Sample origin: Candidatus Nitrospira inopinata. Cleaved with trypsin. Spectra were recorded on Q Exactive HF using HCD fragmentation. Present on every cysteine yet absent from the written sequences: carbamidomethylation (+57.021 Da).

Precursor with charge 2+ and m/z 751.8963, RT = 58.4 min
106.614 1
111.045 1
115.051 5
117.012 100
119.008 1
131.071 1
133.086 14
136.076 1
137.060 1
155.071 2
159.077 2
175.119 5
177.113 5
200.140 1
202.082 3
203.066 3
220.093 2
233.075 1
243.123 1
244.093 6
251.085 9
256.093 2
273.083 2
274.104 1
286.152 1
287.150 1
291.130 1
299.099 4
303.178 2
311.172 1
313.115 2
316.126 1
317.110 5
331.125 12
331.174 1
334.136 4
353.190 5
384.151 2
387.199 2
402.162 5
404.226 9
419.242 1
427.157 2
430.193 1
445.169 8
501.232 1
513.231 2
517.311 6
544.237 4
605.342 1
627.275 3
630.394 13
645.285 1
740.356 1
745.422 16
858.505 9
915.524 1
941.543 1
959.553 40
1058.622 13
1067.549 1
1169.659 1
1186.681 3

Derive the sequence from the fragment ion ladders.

Precursor m/z = 751.8963, charge = 2+, neutral mass = 1501.778 Da.

Starting from water plus a proton (19.018), the y series reads from the C-terminus:
y1 175.119: +156.101 = R
y2 303.178: +128.059 = Q
y3 404.226: +101.048 = T
y4 517.311: +113.085 = L/I
y5 630.394: +113.083 = L/I
y6 745.422: +115.028 = D
y7 858.505: +113.083 = L/I
y8 959.553: +101.048 = T
y9 1058.622: +99.069 = V
y10 1186.681: +128.059 = Q
Delta mass, final y ion to intact peptide (MH+): 316.10 = a gap, not read here

In the b series, reading runs from the N-terminus and begins at a proton (1.007):
b? 115.051: +114.044 = a mass that would fit N, or G + G
b? 202.082: +87.031 = S
b? 317.110: +115.028 = D
b? 445.169: +128.059 = Q
b? 544.237: +99.068 = V
b? 645.285: +101.048 = T

Sequence with mass gaps: [gap 114.044]SDQVTLDLLTQR. L stands for leucine or isoleucine, which have the same mass.

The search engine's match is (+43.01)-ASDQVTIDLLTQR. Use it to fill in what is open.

Gap 114.044 -> (+43.01)-A (114.043)
The peptide's calculated mass is 1501.774 Da.

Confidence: fairly confident, 85%
Explained peaks: y1 = 175.119; y2 = 303.178; y3 = 404.226; y4 = 517.311; y5 = 630.394; y6 = 745.422; y7 = 858.505; y8 = 959.553; y9 = 1058.622; y10 = 1186.681; b1 = 115.051; b2 = 202.082; b3 = 317.110; b4 = 445.169; b5 = 544.237; b6 = 645.285; y2-17 = 286.152; y3-17 = 387.199; y8-18 = 941.543; y10-17 = 1169.659; b3-18 = 299.099; b4-18 = 427.157; b6-18 = 627.275; b7-18 = 740.356; internal SD = 203.066; internal DQ = 244.093; internal SDQ-18 = 313.115; internal SDQ = 331.125; internal SDQV = 430.193